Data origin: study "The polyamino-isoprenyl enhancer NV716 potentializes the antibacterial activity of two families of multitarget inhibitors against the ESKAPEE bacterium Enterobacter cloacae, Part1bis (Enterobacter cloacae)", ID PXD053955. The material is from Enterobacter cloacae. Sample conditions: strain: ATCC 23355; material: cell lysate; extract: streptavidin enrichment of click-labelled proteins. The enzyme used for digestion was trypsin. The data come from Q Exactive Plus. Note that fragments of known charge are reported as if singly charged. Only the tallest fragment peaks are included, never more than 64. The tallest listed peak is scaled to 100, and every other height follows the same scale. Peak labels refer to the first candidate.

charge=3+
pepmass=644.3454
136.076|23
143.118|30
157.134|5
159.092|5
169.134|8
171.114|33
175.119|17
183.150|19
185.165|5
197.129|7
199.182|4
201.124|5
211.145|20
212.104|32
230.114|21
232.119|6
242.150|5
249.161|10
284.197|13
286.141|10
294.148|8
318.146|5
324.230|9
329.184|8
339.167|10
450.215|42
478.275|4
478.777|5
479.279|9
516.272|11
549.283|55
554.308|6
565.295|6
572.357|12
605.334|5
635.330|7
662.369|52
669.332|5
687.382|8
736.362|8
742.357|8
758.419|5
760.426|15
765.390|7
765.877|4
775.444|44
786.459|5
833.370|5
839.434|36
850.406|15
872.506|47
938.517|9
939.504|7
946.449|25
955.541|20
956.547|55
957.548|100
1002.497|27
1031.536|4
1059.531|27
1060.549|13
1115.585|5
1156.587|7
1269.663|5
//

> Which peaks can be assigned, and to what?
175.119 (y1 +R), 450.215 (y4 +GMS), 549.283 (y5 +V), 662.369 (y6 +L), 775.444 (y7 +L), 872.506 (y8 +P), 201.124 (b2 +LS), 742.357 (b6), 946.449 (b8 +FG), 1059.531 (b9 +L), 1156.587 (b10 +P), 1269.663 (b11 +L), 635.330 (b11^2), 758.419 (y7-NH3), 1031.536 (a9), 324.230 (LPL internal), 1060.549 (b9 isotope)

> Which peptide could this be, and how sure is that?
{"LSEFHQFGLPLLVGMSR": "99%"}

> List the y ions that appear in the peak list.
y1, y4, y5, y6, y7 and y8.

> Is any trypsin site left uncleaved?
There are none.

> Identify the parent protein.
Dihydropteroate synthase (TUM16652_11210, A0ABD0BQE3), residues 204 to 220; the same sequence is also encoded elsewhere (other genes: 1).

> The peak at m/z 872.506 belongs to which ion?
The peak at m/z 872.506 belongs to y8, i.e. the last 8 residues (PLLVGMSR), charge 1+.